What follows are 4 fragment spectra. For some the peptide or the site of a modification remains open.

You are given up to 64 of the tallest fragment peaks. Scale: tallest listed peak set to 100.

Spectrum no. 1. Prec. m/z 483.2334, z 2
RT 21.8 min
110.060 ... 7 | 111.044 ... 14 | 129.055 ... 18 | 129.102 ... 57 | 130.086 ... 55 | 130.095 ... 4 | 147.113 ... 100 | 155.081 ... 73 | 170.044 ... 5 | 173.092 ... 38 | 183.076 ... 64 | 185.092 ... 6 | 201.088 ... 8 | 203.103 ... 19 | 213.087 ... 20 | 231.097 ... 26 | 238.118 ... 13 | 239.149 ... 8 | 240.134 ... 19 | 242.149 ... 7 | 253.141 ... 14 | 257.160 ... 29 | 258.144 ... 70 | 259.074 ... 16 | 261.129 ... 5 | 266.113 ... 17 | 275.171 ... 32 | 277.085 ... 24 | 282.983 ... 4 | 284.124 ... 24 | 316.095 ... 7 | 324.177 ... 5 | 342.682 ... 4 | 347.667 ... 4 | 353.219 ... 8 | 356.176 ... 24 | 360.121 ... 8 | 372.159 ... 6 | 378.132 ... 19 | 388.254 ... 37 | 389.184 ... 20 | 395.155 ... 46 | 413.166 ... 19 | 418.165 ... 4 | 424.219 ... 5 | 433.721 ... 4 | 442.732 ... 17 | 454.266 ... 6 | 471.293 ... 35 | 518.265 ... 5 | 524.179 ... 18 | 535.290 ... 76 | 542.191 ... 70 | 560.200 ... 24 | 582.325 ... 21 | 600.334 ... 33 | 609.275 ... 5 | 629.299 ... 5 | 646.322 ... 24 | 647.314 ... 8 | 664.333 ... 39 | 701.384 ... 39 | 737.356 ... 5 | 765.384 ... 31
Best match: EATEM(ox)LQK
Estimated confidence: high, 99%
Competing matches: none
Protein's organism: Homo sapiens
Peaks accounted for: 147.113 is y1; 275.171 is y2; 388.254 is y3; 535.290 is y4; 664.333 is y5; 765.384 is y6; 201.088 is b2; 129.102 is y1-H2O; 130.086 is y1-NH3; 257.160 is y2-H2O; 258.144 is y2-NH3; 471.293 is y4-CH4SO; 518.265 is y4-NH3; 600.334 is y5-CH4SO; 646.322 is y5-H2O; 701.384 is y6-CH4SO; 183.076 is b2-H2O; 284.124 is b3-H2O; 413.166 is b4-H2O; 560.200 is b5-H2O; 173.092 is a2; 203.103 is int(TE-CO); 213.087 is int(TE-H2O); 231.097 is int(TE); 242.149 is int(LQ); 259.074 is int(EM(ox)-H2O); 261.129 is int(M(ox)L); 277.085 is int(EM(ox)); 360.121 is int(TEM(ox)-H2O); 378.132 is int(TEM(ox)); 389.184 is int(M(ox)LQ)

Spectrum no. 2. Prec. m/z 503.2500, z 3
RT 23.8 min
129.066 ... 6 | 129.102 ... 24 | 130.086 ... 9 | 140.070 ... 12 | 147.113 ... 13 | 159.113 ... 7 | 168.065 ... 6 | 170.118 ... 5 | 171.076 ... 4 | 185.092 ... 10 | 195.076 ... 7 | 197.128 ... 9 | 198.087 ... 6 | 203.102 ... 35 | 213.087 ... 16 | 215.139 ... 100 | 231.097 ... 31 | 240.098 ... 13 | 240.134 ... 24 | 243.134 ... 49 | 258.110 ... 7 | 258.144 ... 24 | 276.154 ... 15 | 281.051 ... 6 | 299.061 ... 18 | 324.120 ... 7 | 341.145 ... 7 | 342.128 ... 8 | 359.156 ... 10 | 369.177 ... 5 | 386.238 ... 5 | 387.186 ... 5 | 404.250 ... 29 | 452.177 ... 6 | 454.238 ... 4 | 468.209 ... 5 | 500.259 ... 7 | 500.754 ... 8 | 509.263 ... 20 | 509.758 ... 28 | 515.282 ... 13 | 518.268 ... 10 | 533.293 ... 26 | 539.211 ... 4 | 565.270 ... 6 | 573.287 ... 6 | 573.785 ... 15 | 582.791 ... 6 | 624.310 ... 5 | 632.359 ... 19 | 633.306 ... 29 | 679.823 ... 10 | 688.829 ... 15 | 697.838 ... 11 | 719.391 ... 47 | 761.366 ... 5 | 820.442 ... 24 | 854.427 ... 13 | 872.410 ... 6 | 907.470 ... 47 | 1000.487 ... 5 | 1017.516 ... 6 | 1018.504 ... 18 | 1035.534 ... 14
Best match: IETEQSTSVEKEK
Estimated confidence: fairly high, 90%
Competing matches: none
Protein's organism: Homo sapiens
Peaks accounted for: 147.113 is y1; 276.154 is y2; 404.250 is y3; 533.293 is y4; 632.359 is y5; 719.391 is y6; 820.442 is y7; 907.470 is y8; 454.238 is y8++; 1035.534 is y9; 518.268 is y9++; 582.791 is y10++; 633.306 is y11++; 697.838 is y12++; 243.134 is b2; 129.102 is y1-H2O; 130.086 is y1-NH3; 258.144 is y2-H2O; 386.238 is y3-H2O; 515.282 is y4-H2O; 1017.516 is y9-H2O; 1018.504 is y9-NH3; 509.263 is y9-H2O++; 509.758 is y9-NH3++; 573.785 is y10-H2O++; 624.310 is y11-H2O++; 688.829 is y12-H2O++; 215.139 is a2; 203.102 is int(ET-CO); 213.087 is int(ET-H2O); 231.097 is int(ET); 240.098 is int(EQ-H2O); 258.110 is int(EQ); 341.145 is int(TEQ-H2O); 359.156 is int(TEQ); 369.177 is int(EKE-H2O); 387.186 is int(EKE)

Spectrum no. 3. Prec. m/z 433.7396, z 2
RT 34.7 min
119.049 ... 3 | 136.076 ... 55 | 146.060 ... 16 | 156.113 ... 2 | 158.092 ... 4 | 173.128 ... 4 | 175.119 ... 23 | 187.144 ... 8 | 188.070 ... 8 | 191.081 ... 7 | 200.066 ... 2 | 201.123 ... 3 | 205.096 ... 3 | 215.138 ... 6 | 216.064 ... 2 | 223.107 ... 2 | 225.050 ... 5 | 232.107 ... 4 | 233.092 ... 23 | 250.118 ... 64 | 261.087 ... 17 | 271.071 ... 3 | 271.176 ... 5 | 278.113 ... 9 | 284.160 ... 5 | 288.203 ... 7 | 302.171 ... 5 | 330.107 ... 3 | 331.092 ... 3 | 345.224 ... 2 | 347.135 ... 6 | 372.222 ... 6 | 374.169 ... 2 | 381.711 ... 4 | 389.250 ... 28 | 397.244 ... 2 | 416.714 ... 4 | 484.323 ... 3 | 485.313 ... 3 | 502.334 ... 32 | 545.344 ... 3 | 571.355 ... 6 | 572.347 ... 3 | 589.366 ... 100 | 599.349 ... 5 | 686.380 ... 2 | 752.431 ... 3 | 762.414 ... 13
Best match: NYSITIR
Estimated confidence: high, 99%
Competing matches: none
Protein's organism: Homo sapiens
Peaks accounted for: 175.119 is y1; 288.203 is y2; 389.250 is y3; 502.334 is y4; 589.366 is y5; 752.431 is y6; 278.113 is b2; 158.092 is y1-NH3; 271.176 is y2-NH3; 372.222 is y3-NH3; 484.323 is y4-H2O; 571.355 is y5-H2O; 261.087 is b2-NH3; 347.135 is b3-H2O; 250.118 is a2; 173.128 is int(SI-CO); 187.144 is int(IT-CO); 201.123 is int(SI); 215.138 is int(IT); 284.160 is int(SIT-H2O); 302.171 is int(SIT); 136.076 is imm(Y)

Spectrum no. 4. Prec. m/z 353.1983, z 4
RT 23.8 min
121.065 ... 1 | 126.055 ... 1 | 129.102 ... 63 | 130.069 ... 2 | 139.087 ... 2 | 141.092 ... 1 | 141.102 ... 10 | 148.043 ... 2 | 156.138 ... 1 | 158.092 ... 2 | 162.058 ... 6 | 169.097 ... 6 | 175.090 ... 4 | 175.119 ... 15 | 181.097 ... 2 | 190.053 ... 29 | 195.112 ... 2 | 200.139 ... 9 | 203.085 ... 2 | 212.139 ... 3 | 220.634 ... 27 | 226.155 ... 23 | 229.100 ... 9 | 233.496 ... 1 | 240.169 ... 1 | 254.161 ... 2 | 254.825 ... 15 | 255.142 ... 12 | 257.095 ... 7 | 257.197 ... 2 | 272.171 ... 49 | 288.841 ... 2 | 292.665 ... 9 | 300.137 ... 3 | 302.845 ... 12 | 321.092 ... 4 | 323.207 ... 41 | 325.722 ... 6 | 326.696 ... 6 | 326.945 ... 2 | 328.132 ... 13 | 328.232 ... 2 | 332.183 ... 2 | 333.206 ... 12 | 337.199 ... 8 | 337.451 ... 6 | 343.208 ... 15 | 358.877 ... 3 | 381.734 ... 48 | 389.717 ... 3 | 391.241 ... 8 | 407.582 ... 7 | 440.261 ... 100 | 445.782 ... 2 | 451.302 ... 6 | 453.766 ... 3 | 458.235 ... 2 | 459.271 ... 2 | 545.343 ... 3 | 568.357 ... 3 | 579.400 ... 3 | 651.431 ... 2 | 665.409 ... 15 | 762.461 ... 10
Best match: (ac)-M(ox)MAKKPPKPAPR
Estimated confidence: medium, 75%
Competing matches: (ac)-MM(ox)AKKPPKPAPR (very low, 25%)
Too few site-determining ions to place the modification firmly.
Protein's organism: Homo sapiens
Peaks accounted for, taking the likeliest candidate: 175.119 is y1; 272.171 is y2; 343.208 is y3; 440.261 is y4; 220.634 is y4++; 568.357 is y5; 665.409 is y6; 333.206 is y6++; 762.461 is y7; 381.734 is y7++; 254.825 is y7+++; 445.782 is y8++; 545.343 is y10++; 407.582 is y11+++; 190.053 is b1; 321.092 is b2; 158.092 is y1-NH3; 254.161 is y2-H2O; 255.142 is y2-NH3; 257.095 is b2-CH4SO; 328.132 is b3-CH4SO; 162.058 is a1; 337.199 is prec-CH4SO++++; 141.102 is int(PA-CO); 169.097 is int(PA); 175.090 is int(MA-CO); 195.112 is int(PP); 200.139 is int(AK); 203.085 is int(MA); 226.155 is int(KP); 257.197 is int(KK); 323.207 is int(KPP); 328.232 is int(AKK); 451.302 is int(KKPP); 459.271 is int(MAKK); 337.451 is prec-CH4SO++++ isotope

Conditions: Organism of origin: Homo sapiens. Digestion enzyme: trypsin. The technique used to fragment the peptides was HCD.